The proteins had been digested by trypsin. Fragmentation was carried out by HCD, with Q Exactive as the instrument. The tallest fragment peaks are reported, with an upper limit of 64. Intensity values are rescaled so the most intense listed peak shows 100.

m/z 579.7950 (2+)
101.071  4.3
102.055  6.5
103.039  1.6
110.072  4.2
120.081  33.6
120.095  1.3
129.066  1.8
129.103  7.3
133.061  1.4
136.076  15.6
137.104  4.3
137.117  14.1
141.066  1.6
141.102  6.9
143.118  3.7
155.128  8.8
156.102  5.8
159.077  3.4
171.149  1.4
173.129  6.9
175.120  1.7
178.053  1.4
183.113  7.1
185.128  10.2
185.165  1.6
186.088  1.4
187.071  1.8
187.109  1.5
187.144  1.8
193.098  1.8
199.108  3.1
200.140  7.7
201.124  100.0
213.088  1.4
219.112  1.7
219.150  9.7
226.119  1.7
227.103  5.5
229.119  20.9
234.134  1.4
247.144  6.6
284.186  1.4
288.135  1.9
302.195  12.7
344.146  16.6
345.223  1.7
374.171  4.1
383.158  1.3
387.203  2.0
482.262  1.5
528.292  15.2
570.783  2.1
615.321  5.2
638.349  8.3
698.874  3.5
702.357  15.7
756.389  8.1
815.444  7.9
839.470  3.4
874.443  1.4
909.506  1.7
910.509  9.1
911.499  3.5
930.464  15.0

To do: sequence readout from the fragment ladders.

The precursor sits at m/z 579.7950 with charge 2+, so the neutral mass is 1157.575 Da.

y ions read from the C-terminal end; the starting point is water plus a proton (19.018):
y1 155.128: +136.110 = K(+8.01)
y2 302.195: +147.067 = F
y4 528.292: +226.097 = possibly E + P
y5 615.321: +87.029 = S
y6 702.357: +87.036 = S
y7 815.444: +113.087 = L/I
y8 930.464: +115.020 = D
How far from the last y ion to MH+? 228.12 = possibly D + L/I, or E + V

Series: b; read from: N-terminus; start: a proton (1.007):
b2 229.119: +228.112 = possibly D + L/I, or E + V, or M + P
b3 344.146: +115.027 = D

So far the sequence reads [228.112]DLSS[226.097]FK[+8.0142], with masses in place of the unread parts. I and L are not distinguished.

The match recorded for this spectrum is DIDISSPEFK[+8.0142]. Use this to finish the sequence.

228.112 Da is DI, whose residues add up to 228.111.
226.097 Da is PE, whose residues add up to 226.095.
Its calculated mass is 1157.570 Da, and the precursor gives 1157.575.

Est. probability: 0.99
Ions assigned: 102.055 (Imm-E) | 120.081 (Imm-F) | 137.117 (y1-H2O+) | 155.128 (y1+) | 199.108 (internal PE-CO) | 201.124 (a2+) | 227.103 (internal PE) | 229.119 (b2+) | 284.186 (y2-H2O+) | 302.195 (y2+) | 344.146 (b3+) | 374.171 (internal PEF) | 528.292 (y4+) | 570.783 (prec-H2O++) | 615.321 (y5+) | 702.357 (y6+) | 815.444 (y7+) | 930.464 (y8+)